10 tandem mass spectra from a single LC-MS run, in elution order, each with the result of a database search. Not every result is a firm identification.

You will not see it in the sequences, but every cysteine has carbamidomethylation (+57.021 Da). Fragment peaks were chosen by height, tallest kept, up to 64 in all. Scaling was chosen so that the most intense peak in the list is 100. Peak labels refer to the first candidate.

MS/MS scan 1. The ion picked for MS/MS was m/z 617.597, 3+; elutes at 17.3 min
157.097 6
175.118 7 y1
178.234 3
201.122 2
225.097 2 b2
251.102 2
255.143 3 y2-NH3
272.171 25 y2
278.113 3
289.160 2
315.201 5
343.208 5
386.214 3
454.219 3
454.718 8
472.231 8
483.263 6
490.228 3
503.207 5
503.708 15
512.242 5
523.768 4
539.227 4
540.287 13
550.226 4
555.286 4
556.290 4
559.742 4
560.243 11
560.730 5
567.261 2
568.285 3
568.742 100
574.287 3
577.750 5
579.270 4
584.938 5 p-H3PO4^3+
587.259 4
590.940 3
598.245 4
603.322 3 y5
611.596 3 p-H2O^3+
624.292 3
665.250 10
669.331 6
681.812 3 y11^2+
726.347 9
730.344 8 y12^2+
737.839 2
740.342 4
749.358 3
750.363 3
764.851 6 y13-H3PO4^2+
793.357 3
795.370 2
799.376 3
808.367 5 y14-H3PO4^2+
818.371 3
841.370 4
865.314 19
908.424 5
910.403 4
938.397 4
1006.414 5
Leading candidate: HSS(ph)PTEERDEPAYPR (0.98)
Bond coverage: 6 of 14
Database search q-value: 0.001

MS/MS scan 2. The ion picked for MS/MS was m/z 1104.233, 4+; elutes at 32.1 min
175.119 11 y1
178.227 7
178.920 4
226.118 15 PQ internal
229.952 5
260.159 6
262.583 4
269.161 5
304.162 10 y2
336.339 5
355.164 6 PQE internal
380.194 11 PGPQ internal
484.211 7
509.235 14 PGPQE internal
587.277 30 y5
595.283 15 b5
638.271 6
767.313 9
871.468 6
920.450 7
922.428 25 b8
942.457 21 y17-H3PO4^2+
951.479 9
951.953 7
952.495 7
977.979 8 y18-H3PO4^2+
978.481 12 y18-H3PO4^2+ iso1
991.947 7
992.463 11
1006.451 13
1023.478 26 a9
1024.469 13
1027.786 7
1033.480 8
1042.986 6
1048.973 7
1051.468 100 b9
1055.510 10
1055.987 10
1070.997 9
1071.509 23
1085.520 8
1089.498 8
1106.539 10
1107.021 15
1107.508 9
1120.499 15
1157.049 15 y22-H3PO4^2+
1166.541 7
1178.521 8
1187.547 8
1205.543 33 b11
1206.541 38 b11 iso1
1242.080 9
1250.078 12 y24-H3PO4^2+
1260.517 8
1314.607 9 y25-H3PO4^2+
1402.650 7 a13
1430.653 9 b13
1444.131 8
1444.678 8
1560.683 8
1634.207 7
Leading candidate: (pyro)-QTPERPTEEPGPQEEEGETAGEAPQVHHAATERTS(ph)PGEER (0.75) or (pyro)-QTPERPTEEPGPQEEEGETAGEAPQVHHAATERT(ph)SPGEER (0.10) or (pyro)-QTPERPTEEPGPQEEEGETAGEAPQVHHAAT(ph)ERTSPGEER (0.05)

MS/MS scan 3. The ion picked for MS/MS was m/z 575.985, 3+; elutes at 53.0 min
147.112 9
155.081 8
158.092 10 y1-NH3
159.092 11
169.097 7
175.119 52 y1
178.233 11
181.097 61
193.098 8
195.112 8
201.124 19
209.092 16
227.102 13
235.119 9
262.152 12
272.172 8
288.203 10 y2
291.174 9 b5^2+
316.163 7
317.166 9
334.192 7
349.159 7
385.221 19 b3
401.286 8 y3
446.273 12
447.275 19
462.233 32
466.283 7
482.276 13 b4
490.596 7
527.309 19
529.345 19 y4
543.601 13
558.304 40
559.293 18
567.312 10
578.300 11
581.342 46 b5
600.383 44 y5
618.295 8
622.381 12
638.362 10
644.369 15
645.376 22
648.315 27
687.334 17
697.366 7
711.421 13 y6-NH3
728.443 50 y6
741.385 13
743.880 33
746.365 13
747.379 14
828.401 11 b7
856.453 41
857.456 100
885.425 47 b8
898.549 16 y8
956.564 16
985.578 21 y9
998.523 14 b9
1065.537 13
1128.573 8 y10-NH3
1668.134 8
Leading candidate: RVEPVCSGLQAQILR (0.99)
Bond coverage: 12 of 14
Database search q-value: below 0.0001

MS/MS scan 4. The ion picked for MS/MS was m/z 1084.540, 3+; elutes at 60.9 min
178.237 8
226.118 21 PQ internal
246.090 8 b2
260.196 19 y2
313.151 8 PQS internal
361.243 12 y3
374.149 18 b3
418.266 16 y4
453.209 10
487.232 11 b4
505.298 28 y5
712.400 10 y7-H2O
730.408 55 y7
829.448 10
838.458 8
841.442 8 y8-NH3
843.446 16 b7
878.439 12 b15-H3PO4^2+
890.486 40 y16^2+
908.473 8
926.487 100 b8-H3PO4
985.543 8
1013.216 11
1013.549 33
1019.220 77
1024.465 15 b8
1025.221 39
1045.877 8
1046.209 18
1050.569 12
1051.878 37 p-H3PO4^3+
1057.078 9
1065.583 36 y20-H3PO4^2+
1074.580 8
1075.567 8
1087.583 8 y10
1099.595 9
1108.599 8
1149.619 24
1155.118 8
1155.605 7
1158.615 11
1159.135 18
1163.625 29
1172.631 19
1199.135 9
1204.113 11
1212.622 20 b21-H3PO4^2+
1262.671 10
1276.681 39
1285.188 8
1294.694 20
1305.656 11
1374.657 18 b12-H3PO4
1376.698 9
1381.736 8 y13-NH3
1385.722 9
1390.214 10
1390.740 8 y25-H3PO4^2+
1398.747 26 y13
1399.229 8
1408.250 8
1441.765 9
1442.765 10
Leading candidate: MNQLLSRT(ph)PALS(ph)PQRPLTTQQPQSGTLK (0.85) or MNQLLS(ph)RTPALS(ph)PQRPLTTQQPQSGTLK (0.10)
Bond coverage: 13 of 27

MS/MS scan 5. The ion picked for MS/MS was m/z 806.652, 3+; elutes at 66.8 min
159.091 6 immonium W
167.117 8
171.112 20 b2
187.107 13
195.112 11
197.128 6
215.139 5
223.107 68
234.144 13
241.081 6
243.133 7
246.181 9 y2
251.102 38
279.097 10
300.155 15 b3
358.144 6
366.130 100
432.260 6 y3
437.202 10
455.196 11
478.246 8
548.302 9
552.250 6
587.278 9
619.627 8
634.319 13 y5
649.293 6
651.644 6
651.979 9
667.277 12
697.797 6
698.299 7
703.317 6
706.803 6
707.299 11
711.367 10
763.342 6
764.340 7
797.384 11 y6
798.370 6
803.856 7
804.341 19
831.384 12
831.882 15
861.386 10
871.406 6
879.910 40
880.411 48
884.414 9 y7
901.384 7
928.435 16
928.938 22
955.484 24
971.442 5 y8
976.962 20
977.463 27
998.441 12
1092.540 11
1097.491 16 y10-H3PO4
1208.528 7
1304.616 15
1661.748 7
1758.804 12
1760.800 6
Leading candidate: VAELEEEQS(ph)QGS(ph)SSYSDWVK (0.85)
Bond coverage: 8 of 19
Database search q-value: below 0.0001
Apparently also in the isolation window: SYDVPPPPMEPDHPFYSNISK [z=3] - 234.144 is y2; 251.102 is b2; 366.130 is b3; 548.302 is y5; 711.367 is y6; 955.484 is y8; 1092.540 is y9; 1758.804 is y15

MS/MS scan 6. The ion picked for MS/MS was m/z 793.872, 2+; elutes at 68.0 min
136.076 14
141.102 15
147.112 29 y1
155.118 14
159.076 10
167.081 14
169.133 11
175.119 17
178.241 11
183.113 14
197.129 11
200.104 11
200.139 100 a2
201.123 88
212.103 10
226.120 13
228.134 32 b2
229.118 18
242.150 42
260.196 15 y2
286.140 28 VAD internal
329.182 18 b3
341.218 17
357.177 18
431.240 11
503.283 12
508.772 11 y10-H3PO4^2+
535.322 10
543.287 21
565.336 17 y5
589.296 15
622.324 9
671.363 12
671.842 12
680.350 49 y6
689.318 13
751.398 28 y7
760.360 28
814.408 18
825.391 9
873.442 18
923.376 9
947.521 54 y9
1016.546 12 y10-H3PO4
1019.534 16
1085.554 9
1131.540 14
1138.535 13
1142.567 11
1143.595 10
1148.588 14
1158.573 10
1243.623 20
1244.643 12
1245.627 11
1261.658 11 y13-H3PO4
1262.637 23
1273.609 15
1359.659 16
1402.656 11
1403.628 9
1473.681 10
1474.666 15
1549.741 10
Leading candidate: NITGSS(ph)PVADFSAIK (0.90)
Bond coverage: 8 of 14

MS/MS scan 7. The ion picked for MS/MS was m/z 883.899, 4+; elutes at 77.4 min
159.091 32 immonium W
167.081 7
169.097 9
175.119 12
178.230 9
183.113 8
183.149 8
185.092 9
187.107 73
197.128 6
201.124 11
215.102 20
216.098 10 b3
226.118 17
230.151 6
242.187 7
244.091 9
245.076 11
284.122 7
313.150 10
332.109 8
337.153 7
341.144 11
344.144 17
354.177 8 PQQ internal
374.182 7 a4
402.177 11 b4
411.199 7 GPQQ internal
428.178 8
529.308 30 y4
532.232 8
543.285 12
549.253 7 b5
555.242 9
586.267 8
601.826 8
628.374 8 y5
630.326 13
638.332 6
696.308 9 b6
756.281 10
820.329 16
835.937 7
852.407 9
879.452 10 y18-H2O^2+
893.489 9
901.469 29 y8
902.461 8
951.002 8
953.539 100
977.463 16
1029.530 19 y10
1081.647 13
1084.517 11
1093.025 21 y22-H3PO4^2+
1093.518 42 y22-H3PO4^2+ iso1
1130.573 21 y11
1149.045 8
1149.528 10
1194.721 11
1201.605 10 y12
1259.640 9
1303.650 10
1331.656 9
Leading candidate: SGAWFFGSGPQQPS(ph)QDGTLSDTATGAGSEVPREK (0.35) or SGAWFFGSGPQQPSQDGTLS(ph)DTATGAGSEVPREK (0.25) or SGAWFFGSGPQQPSQDGT(ph)LSDTATGAGSEVPREK (0.20) or SGAWFFGSGPQQPSQDGTLSDT(ph)ATGAGSEVPREK (0.05)

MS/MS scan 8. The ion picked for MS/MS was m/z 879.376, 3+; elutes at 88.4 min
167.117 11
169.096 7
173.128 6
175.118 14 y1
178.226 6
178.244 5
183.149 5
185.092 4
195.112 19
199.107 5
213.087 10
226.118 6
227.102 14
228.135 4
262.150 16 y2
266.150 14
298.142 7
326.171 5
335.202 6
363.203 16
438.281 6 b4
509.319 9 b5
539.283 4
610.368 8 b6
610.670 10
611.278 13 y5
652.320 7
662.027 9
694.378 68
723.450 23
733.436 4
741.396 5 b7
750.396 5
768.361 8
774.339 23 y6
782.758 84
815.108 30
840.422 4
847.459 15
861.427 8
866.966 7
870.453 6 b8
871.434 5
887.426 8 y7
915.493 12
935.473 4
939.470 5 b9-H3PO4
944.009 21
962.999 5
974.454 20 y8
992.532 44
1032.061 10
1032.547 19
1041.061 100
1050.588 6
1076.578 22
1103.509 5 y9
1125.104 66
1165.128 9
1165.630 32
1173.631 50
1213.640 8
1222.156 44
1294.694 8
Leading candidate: RAPLATMES(ph)LS(ph)DTESLYSFDSR (0.55) or RAPLATMES(ph)LSDT(ph)ESLYSFDSR (0.25) or RAPLATMESLS(ph)DT(ph)ESLYSFDSR (0.10)

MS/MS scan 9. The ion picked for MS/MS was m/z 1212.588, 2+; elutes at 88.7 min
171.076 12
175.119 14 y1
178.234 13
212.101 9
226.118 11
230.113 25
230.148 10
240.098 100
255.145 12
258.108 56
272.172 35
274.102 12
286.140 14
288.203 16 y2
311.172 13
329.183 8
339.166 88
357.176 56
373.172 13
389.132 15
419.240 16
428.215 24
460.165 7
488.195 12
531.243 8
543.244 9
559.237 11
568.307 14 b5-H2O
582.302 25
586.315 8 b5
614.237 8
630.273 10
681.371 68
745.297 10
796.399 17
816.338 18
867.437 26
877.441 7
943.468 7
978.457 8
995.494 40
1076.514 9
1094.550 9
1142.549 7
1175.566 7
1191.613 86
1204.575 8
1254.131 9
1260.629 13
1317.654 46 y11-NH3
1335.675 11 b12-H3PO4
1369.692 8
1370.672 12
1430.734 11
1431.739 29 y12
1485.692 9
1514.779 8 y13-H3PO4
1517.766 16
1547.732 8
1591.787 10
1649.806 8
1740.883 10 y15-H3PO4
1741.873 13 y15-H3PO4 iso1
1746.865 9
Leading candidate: ELTKNPET(ph)PTELQFIEADLR (0.85)
Bond coverage: 4 of 19
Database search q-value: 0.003

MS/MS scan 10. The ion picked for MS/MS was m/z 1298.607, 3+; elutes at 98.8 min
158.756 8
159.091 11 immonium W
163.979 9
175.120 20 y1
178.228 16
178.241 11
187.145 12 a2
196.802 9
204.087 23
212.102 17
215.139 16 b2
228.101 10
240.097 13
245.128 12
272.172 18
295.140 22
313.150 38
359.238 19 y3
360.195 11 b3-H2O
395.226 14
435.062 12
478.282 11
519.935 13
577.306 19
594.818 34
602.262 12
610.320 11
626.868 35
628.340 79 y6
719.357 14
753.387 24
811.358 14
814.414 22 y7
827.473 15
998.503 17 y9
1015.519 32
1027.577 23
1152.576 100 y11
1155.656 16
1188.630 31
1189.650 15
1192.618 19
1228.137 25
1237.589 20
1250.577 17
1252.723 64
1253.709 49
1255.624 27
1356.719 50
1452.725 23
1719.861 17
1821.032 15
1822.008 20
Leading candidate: TLYEEAEEASDISQQVANLAIS(ph)PTTPGPSWPGDALR (0.30) or TLYEEAEEASDISQQVANLAISPTT(ph)PGPSWPGDALR (0.15) or TLYEEAEEAS(ph)DISQQVANLAISPTTPGPSWPGDALR (0.05)

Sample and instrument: Sample: Mus musculus. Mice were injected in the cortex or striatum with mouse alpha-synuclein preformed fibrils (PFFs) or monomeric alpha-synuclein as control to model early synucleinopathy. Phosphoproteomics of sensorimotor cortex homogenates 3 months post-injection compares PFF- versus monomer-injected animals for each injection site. Experimental condition: strain: C57; material: sensorimotor cortex homogenate; treatment: alpha-synuclein preformed fibrils; time: 3 months post-injection; extract: phosphopeptide enrichment (PolyMAC). Protease for the digest: trypsin. Acquisition: HCD on Orbitrap Fusion Lumos.